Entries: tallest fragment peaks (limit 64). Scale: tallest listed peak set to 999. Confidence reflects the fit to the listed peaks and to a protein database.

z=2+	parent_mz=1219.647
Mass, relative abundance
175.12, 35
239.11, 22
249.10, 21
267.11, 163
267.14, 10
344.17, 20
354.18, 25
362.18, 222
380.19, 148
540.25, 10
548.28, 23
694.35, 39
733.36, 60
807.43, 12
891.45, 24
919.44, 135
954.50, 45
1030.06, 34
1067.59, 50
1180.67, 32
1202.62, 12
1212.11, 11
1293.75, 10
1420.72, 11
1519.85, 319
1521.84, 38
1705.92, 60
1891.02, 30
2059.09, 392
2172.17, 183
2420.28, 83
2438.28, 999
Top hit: HELPAGQWPELLLFLQEYVR
Reliability: almost certain
Competing matches: none
Modifications: none | Chemical formula: C116H172N28O30 | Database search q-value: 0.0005 | Organism: Nematostella vectensis | Residues whose order the peaks leave open: H1-E2, P4-A5, G6-Q7, P9-E10, Q16-V19
Interpreted peaks:
y1 175.12
a2 239.11
b2-H2O 249.10
b2 267.11
internal PAGQ 354.18
b3-H2O 362.18
b3 380.19
internal PAGQW 540.25
b5 548.28
y5 694.35
b7 733.36
y6 807.43
a8 891.45
b8 919.44
y7 954.50
y17 2+ 1030.06
y8 1067.59
y9 1180.67
y10 1293.75
y12 1519.85
y13 1705.92
y15 1891.02
y17 2059.09
y18 2172.17
p 2438.28

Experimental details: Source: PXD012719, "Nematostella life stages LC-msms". Source organism: Nematostella vectensis. Protein digestion was performed with trypsin. Instrument for these spectra: Q Exactive. The peak lists were processed by MaxQuant, which moves fragments of known charge to their 1+ m/z.